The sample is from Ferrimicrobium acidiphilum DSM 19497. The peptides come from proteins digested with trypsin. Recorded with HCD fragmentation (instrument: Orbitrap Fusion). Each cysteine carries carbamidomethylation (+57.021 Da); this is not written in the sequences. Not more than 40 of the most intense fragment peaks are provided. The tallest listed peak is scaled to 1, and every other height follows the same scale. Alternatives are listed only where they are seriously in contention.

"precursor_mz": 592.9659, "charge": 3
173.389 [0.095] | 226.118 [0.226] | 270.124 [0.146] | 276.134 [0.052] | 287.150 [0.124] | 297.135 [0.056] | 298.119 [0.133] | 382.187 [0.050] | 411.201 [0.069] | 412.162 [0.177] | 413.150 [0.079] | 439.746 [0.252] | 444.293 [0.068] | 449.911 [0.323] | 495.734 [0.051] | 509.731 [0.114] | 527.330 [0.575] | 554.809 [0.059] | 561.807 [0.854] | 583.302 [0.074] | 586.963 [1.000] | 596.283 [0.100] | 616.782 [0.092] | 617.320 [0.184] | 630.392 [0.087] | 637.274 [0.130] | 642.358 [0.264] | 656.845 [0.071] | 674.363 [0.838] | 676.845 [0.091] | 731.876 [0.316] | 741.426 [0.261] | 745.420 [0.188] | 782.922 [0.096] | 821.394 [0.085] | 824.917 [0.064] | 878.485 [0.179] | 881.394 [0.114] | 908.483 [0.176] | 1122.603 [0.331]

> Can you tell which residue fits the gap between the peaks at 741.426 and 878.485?
The two peaks differ by 137.059; this matches histidine (H), residue mass 137.059.

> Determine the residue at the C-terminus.
Arginine (R).

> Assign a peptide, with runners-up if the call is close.
* QWDPQPFHVDPIAAR | 0.99

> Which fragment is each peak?
226.118 int PQ
287.150 a2
297.135 b2-H2O
298.119 b2-NH3
382.187 int PFH
412.162 b3-H2O
413.150 b3-NH3
439.746 y8^2
449.911 y12^3
509.731 b8-H2O^2
527.330 y5
561.807 y10^2
586.963 p-H2O^3
596.283 int PFHVD
616.782 b10-H2O^2
617.320 y11-NH3^2
637.274 b5-H2O
642.358 y6
674.363 y12^2
731.876 y13^2
741.426 y7
824.917 y14^2
878.485 y8
881.394 b7-H2O
1122.603 y10
Likely also present: GAFYDSVGVLR/2 at m/z 592.31, with b3 276.134, y4 444.293, y6 630.392, y7 745.420, y8 908.483